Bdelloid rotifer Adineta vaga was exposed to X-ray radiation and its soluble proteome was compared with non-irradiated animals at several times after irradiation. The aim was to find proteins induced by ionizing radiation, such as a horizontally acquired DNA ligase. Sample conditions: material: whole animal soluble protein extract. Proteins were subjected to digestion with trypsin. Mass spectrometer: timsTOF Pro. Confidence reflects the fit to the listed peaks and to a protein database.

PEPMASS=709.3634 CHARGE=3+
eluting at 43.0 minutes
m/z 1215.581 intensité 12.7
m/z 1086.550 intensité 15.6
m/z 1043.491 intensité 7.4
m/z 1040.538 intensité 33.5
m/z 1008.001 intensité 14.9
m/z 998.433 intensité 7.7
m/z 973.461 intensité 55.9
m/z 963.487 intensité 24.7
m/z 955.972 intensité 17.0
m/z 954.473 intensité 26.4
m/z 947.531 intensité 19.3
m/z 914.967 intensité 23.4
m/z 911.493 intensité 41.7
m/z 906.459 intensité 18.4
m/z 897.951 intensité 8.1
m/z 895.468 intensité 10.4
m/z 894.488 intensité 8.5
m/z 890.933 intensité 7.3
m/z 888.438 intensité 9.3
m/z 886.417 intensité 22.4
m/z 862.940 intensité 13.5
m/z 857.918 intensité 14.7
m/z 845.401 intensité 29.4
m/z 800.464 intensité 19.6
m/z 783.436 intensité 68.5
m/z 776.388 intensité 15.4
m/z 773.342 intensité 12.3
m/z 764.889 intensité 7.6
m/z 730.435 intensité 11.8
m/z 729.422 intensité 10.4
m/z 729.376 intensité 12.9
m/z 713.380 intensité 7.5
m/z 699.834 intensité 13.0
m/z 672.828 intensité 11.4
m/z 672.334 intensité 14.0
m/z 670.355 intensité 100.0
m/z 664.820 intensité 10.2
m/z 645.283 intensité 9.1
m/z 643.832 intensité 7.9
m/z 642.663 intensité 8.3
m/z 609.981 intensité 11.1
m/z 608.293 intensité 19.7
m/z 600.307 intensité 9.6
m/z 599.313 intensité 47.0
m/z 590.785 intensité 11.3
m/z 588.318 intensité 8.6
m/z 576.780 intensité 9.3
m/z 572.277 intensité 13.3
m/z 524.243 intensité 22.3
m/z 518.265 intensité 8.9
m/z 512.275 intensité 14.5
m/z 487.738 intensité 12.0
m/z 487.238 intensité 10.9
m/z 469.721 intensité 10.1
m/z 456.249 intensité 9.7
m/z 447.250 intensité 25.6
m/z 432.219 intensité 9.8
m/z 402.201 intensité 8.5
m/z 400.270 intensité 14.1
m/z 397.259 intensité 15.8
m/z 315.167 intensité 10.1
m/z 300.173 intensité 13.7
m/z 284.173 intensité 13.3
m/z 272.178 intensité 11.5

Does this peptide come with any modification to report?
The answer is no.

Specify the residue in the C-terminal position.
That is lysine (K).

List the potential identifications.
1) SINSGKEEQIDQLATDIHK (confidence 99%)

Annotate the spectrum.
284.173 -> y2; 315.167 -> b3; 397.259 -> y3; 402.201 -> b4; 487.238 -> b9++; 487.738 -> b9++ iso1; 512.275 -> y4; 642.663 -> y17+++; 845.401 -> b8; 862.940 -> y15++; 897.951 -> y16-NH3++; 906.459 -> y16++; 954.473 -> y17-H2O++; 963.487 -> y17++; 973.461 -> b9; 1040.538 -> y9; 1086.550 -> b10